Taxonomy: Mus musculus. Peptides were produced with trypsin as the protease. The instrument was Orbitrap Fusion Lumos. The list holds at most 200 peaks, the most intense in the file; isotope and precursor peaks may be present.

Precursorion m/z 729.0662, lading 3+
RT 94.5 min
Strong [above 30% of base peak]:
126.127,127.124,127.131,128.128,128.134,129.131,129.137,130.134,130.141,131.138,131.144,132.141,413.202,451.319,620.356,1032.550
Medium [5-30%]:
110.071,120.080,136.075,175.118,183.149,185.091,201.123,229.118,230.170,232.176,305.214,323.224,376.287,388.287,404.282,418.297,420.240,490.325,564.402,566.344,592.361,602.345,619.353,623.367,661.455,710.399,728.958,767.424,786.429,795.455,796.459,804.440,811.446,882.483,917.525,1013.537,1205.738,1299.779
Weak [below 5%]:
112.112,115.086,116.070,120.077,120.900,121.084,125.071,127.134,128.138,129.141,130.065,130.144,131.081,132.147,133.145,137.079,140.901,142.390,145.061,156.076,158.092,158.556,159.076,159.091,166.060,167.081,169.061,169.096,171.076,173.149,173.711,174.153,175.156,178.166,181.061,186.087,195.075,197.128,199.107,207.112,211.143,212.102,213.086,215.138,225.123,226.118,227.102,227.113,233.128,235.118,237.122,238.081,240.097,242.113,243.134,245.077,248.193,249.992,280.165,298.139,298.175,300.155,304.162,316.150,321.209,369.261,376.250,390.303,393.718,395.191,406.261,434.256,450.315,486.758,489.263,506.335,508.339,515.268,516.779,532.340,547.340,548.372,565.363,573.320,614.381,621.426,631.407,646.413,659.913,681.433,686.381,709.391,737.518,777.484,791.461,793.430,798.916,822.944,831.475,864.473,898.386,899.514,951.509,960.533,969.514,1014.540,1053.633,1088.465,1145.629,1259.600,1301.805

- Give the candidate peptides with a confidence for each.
  - [TMTpro]-DSLPSLDLASATSGDK[TMTpro]: 0.99

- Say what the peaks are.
  126.127 tag reporter, 127.124 tag reporter, 127.131 tag reporter, 127.134 tag reporter, 128.128 tag reporter, 128.134 tag reporter, 128.138 tag reporter, 129.131 tag reporter, 129.137 tag reporter, 129.141 tag reporter, 130.134 tag reporter, 130.141 tag reporter, 130.144 tag reporter, 131.081 int. AS-CO, 131.138 tag reporter, 131.144 tag reporter, 132.141 tag reporter, 132.147 tag reporter, 133.145 tag reporter, 145.061 int. SG, 159.076 int. AS, 167.081 int. PS-H2O, 183.149 int. LP-CO, 185.091 int. PS, 201.123 int. SL, 211.143 int. LP, 229.118 int. LD, 280.165 int. SLP-H2O, 298.139 int. SLD-H2O, 298.175 int. SLP, 300.155 int. DLA, 305.214 tag ion, 316.150 int. SLD, 413.202 int. PSLD, 420.240 b1, 451.319 y1, 489.263 b2-H2O, 566.344 y2, 592.361 a3, 602.345 b3-H2O, 620.356 b3, 623.367 y3, 710.399 y4, 786.429 b5-H2O, 793.430 y5-H2O, 804.440 b5, 811.446 y5, 864.473 y6-H2O, 882.483 y6, 899.514 b6-H2O, 917.525 b6, 951.509 y7-H2O, 969.514 y7, 1032.550 b7, 1145.629 b8

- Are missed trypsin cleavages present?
  No, none.

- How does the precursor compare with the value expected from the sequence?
  Using the theoretical m/z of 729.0663, one obtains an error of -0.1 ppm.